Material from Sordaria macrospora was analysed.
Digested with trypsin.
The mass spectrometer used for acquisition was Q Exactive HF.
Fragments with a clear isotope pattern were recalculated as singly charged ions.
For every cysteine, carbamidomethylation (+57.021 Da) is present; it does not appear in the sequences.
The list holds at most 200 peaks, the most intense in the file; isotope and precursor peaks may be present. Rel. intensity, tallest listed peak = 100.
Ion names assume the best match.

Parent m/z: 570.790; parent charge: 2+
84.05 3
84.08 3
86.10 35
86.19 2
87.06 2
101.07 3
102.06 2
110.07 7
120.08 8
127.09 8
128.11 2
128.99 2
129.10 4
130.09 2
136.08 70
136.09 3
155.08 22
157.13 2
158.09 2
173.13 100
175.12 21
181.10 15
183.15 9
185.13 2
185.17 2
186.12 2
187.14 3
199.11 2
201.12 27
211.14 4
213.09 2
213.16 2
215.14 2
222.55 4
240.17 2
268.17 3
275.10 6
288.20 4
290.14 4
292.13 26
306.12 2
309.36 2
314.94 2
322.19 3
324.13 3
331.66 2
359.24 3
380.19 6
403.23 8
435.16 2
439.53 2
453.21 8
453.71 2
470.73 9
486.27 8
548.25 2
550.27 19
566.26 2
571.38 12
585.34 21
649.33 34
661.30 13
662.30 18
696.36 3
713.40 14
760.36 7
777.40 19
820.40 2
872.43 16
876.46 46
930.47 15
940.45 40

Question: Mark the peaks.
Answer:
mz,ion
175.12,y1+ +R
290.14,y2+ +D
403.23,y3+ +I
550.27,y4+ +M(+15.99)
649.33,y5+ +V
777.40,y6+ +Q
940.45,y7+ +Y
470.73,y7++
201.12,b2+ +SI
158.09,y1-NH3+
486.27,y4-CH4SO+
585.34,y5-CH4SO+
713.40,y6-CH4SO+
760.36,y6-NH3+
380.19,y6-H2O++
876.46,y7-CH4SO+
173.13,a2+
292.13,internal YQ
84.05,imm. Q-NH3
86.10,imm. L/I
101.07,imm. Q
136.08,imm. Y

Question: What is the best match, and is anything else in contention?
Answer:
  SIYQVM(+15.99)IDR, 99%

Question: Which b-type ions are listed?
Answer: b2.

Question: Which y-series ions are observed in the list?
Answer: y1, y2, y3, y4, y5, y6 and y7.

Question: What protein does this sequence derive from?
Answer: alpha-amylase (SMACR_03618, A0A8S9A1M9), residues 32 to 40.

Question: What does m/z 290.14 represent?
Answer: m/z 290.14 corresponds to y2+, i.e. the last 2 residues (DR), charge 1+.